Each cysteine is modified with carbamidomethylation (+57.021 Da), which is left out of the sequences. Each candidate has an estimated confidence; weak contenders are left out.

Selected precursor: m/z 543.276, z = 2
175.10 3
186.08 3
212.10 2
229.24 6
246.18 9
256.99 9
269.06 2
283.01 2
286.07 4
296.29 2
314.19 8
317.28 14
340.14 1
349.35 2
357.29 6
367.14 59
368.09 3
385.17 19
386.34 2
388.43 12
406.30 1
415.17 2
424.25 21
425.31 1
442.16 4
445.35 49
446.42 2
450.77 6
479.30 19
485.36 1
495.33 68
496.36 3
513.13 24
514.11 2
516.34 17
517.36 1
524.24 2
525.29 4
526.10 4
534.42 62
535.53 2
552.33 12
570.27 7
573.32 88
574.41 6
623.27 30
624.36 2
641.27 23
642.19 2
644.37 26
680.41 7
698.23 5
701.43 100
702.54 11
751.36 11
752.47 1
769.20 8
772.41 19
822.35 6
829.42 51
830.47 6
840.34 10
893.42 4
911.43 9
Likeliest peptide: GAGAGAGAGAGAAAR (99%)
Modified residues: none; Chemical formula: C42H72N18O16; Calculated mass: 1084.5374 Da; From protein: Minor ampullate silk protein MiSp1 (O17434); Taxon: Trichonephila clavipes; Order not shown by the fragments: G1-A2
Fragment matches:
175.10 3 y1
186.08 3 b3
212.10 2 ?
229.24 6 ?
246.18 9 y2
256.99 9 b4
269.06 2 ?
283.01 2 ?
286.07 4 a5
296.29 2 ?
314.19 8 b5
317.28 14 y3
340.14 1 ?
349.35 2 ?
357.29 6 a6
367.14 59 b6-H2O
368.09 3 b6-H2O iso1
385.17 19 b6
386.34 2 b6 iso1
388.43 12 y4
406.30 1 ?
415.17 2 ?
424.25 21 b7-H2O
425.31 1 b7-H2O iso1
442.16 4 b7
445.35 49 y5
446.42 2 y5 iso1
450.77 6 y12 2+
479.30 19 y13 2+
485.36 1 ?
495.33 68 b8-H2O
496.36 3 b8-H2O iso1
513.13 24 b8
514.11 2 b8 iso1
516.34 17 y6
517.36 1 y6 iso1
524.24 2 ?
525.29 4 ?
526.10 4 ?
534.42 62 prec-H2O 2+
535.53 2 ?
552.33 12 b9-H2O
570.27 7 b9
573.32 88 y7
574.41 6 y7 iso1
623.27 30 b10-H2O
624.36 2 b10-H2O iso1
641.27 23 b10
642.19 2 b10 iso1
644.37 26 y8
680.41 7 b11-H2O
698.23 5 b11
701.43 100 y9
702.54 11 y9 iso1
751.36 11 b12-H2O
752.47 1 b12-H2O iso1
769.20 8 ?
772.41 19 y10
822.35 6 b13-H2O
829.42 51 y11
830.47 6 y11 iso1
840.34 10 b13
893.42 4 b14-H2O
911.43 9 b14

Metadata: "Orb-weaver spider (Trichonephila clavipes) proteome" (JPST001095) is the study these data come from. In terms of species, the sample is from Trichonephila clavipes. Sample details: material: dragline silk. Digestion protease: trypsin. The data come from LTQ Orbitrap. Low-resolution MS/MS; allow 0.5 m/z on fragment masses.